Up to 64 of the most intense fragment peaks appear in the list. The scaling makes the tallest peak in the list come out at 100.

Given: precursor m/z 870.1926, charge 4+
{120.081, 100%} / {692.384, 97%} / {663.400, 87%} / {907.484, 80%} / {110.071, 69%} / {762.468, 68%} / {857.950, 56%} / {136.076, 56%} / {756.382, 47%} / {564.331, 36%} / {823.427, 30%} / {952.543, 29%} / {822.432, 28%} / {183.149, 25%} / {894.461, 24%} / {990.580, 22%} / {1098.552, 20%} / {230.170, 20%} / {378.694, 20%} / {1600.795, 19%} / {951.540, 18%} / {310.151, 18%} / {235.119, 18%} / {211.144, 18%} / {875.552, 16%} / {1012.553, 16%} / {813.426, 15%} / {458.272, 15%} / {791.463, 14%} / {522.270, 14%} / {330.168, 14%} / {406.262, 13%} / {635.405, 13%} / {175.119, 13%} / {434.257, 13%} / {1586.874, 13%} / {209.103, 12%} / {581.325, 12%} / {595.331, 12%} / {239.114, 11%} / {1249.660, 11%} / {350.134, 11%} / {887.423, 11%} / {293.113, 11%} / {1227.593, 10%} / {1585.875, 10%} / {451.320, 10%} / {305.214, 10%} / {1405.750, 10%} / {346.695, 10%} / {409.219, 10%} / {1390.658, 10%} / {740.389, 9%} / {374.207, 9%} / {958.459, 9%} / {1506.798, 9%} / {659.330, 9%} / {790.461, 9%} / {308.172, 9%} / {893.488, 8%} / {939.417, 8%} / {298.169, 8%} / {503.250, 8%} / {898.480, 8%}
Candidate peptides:
#1 [TMTpro]-TTGVVLDSGDGVTHAVPIYEGFAMPHSIM[Oxidation]R (confidence 0.99)
Modifications: a TMTpro tag on the N-terminus and oxidation on M29
Chemical formula: C147[13C]7H242N38[15N]2O47S2
Precursor mass error: +0.6 ppm
Matched intensity: 88%
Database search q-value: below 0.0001
Annotation:
110.071	H immonium
120.081	F immonium
136.076	Y immonium
175.119	y1
183.149	int PI-CO
209.103	int HA
211.144	int PI
235.119	int PH
239.114	int TH
293.113	int YE
298.169	y5-CH4SO^2
305.214	cleaved tag
308.172	int HAV
310.151	int THA
330.168	y5^2
346.695	y6-CH4SO^2
350.134	int YEG
374.207	int PIY
378.694	y6^2
406.262	b1
409.219	int VTHA
458.272	y4-CH4SO
503.250	int PIYE
522.270	y4
564.331	b3
595.331	y5-CH4SO
635.405	a4
659.330	y5
663.400	b4
692.384	y6-CH4SO
756.382	y6
762.468	b5
813.426	b14-H2O^2
822.432	b14^2
823.427	y7-CH4SO
857.950	b15^2
875.552	b6
887.423	y7
894.461	y8-CH4SO
898.480	b16-H2O^2
907.484	b16^2
958.459	y8
990.580	b7
1012.553	b18^2
1098.552	y10-CH4SO
1227.593	y11-CH4SO
1249.660	b10
1390.658	y12-CH4SO
1405.750	b12
1506.798	b13
1600.795	y14-CH4SO

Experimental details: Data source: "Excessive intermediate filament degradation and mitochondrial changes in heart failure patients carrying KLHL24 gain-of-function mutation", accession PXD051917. Source organism: Homo sapiens. The proteins underwent trypsin digestion. The measurements used Orbitrap Exploris 480 as the mass spectrometer and HCD for fragmentation.